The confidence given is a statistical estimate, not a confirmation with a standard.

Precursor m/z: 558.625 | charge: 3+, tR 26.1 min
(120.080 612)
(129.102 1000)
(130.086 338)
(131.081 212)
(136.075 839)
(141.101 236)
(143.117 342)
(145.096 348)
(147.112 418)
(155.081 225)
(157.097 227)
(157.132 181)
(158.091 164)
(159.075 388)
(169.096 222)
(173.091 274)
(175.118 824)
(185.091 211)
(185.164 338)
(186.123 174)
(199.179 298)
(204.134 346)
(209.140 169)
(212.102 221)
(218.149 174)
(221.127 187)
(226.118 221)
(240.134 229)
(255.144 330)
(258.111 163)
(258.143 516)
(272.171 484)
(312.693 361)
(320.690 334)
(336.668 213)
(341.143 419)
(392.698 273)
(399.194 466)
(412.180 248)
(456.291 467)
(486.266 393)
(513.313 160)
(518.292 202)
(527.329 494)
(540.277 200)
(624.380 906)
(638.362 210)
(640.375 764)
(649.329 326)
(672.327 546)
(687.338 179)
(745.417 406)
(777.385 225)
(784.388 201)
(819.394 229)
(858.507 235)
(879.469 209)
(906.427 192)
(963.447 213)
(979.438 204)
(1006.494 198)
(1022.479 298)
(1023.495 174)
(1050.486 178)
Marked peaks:
136.08 → immonium Y
175.12 → y1+
640.38 → y6+
527.33 → y5+
272.17 → y2+
456.29 → y4+
486.27 → b4+
320.69 → y6++
255.14 → y2-NH3+
649.33 → b5+
777.39 → b6+
963.45 → b8+
879.47 → y9-H2O+
906.43 → b7+
158.09 → y1-NH3+
Putative peptide: RIESYQEGAP[+15.9949]AAIPR (prob. 50%)
Neutral mass: 1672.853 Da

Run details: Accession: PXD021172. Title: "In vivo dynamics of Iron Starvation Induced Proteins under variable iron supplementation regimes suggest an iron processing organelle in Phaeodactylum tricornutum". In terms of species, the sample is from Phaeodactylum tricornutum. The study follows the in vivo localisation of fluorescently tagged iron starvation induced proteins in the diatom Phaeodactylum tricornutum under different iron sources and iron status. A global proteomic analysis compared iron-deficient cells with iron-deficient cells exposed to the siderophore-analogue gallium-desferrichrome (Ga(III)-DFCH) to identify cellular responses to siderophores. The proteins had been digested by trypsin. Instrument | Q Exactive Plus.